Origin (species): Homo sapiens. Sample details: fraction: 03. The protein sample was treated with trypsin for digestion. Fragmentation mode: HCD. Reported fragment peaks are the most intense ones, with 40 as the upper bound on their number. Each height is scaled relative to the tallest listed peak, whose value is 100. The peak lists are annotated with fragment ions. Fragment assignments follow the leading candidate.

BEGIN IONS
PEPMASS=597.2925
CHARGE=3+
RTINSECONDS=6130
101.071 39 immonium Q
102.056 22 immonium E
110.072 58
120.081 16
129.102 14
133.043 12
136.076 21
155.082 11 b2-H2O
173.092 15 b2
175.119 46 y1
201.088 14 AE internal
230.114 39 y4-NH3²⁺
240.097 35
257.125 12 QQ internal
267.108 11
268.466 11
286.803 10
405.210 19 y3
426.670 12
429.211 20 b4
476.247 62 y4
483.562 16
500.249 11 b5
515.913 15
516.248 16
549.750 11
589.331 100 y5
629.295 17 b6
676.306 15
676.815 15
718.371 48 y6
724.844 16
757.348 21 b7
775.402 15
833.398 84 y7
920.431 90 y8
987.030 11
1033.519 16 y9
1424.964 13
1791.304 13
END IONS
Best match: ATQQAEQLSN(+0.98)ELATER (0.99)
Modifications: deamidation on N10
Elemental formula: C72H120N22O31
Calculated mass: 1788.8490 Da
Share of listed intensity explained: 66%
Backbone bonds with an ion: 12 of 15
From protein: Myosin-11 (MYH11, P35749)
Protein's organism: Homo sapiens
Precursor neutral mass: 1788.856 Da
Stretches of unproven order: A1-T2, T14-E15